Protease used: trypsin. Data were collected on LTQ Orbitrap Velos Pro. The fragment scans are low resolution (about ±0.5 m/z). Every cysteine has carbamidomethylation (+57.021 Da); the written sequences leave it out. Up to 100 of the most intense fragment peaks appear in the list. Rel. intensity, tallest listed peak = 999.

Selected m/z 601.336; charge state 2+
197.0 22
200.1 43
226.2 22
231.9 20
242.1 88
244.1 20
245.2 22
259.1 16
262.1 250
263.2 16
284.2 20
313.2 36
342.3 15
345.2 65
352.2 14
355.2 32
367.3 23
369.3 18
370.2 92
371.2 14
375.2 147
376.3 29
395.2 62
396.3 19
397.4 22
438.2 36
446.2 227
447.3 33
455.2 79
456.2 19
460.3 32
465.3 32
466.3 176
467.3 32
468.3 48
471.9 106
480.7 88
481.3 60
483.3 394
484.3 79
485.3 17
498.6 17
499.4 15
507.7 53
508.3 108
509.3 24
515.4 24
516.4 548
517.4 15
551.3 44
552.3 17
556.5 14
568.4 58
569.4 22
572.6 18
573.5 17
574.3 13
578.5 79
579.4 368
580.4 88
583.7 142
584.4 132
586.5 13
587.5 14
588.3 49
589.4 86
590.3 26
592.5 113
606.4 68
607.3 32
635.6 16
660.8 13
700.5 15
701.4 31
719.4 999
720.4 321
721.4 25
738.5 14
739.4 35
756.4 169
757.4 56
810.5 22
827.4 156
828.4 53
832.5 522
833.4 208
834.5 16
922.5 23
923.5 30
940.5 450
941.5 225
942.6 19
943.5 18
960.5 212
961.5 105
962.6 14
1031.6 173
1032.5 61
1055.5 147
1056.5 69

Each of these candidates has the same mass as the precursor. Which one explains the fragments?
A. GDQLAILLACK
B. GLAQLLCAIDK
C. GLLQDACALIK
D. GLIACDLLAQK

B = GLAQLLCAIDK.

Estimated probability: 99%
Annotated peaks: y6 at 719.4 | y9++ at 516.4 | y7 at 832.5 | b9 at 940.5 | b5 at 483.3 | b6-NH3 at 579.4 | y6 isotope at 720.4 | y2 at 262.1 | y4 at 446.2 | b9 isotope at 941.5 | y8 at 960.5 | y7 isotope at 833.4 | b5-NH3 at 466.3 | y9 at 1031.6 | b7 at 756.4 | b8 at 827.4 | b10 at 1055.5 | y3 at 375.2 | precursor-H2O++ at 592.5 | y8-H2O++ at 471.9 | y8 isotope at 961.5 | b4 at 370.2 | y8++ at 480.7 | b6-NH3 isotope at 580.4 | b3 at 242.1 | b5 isotope at 484.3 | b10 isotope at 1056.5 | y5 at 606.4 | y9 isotope at 1032.5 | a6 at 568.4 | b7 isotope at 757.4 | b8 isotope at 828.4 | y5-H2O at 588.3 | b7-NH3 at 739.4 | y4 isotope at 447.3 | y5 isotope at 607.3 | b5-NH3 isotope at 467.3 | b5-H2O at 465.3 | y6-H2O at 701.4 | b9-NH3 at 923.5 | y3 isotope at 376.3 | b9-H2O at 922.5 | y2-NH3 at 245.2 | b8-NH3 at 810.5 | b4 isotope at 371.2